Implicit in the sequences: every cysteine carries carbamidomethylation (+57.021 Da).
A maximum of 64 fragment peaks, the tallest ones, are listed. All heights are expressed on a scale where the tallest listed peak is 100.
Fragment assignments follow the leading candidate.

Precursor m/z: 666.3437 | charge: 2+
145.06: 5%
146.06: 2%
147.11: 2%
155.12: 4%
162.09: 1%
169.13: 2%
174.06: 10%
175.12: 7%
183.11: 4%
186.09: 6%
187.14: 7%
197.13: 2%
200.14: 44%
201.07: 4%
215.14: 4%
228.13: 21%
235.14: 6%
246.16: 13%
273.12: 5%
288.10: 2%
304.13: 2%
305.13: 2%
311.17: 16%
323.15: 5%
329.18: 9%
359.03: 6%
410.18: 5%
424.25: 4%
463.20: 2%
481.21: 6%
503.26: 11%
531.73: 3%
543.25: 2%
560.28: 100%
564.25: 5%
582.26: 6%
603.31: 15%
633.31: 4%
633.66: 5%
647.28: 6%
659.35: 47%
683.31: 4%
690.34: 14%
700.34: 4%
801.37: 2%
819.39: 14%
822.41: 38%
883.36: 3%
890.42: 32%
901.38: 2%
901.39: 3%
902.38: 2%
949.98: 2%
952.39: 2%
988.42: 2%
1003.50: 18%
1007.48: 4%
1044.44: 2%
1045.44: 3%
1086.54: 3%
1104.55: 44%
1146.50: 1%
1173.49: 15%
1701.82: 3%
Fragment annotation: a2 (200.14), y11 (1104.55), y9 (890.42), b2 (228.13), y10 (1003.50), b3-18 (311.17), y6 (603.31), y7 (690.34), y8 (819.39), b3 (329.18), int. GTN (273.12), b4-18 (424.25), y11-18 (1086.54), y8-18 (801.37), y1 (147.11)
Sequence: NITLAESPSGTNK (prob. 99%)
Elemental formula: C55H94N16O22
Calculated monoisotopic mass: 1330.6729 Da
Protein match: Acetyl-CoA carboxylase (pod-2, H2L0M0)
Neutral mass: 1330.673 Da
Cleavage: one end was not made by the enzyme

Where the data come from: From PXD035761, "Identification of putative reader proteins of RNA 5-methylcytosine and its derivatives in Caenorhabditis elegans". Sample organism: Caenorhabditis elegans. Sample conditions: material: whole worm lysate, RNA bait pulldown; time: gravid adult; medium: NGM plates with E. coli HB101. Protease: trypsin. The mass spectrometer was Q Exactive. Where isotope peaks gave a fragment's charge, it was converted to its singly charged m/z.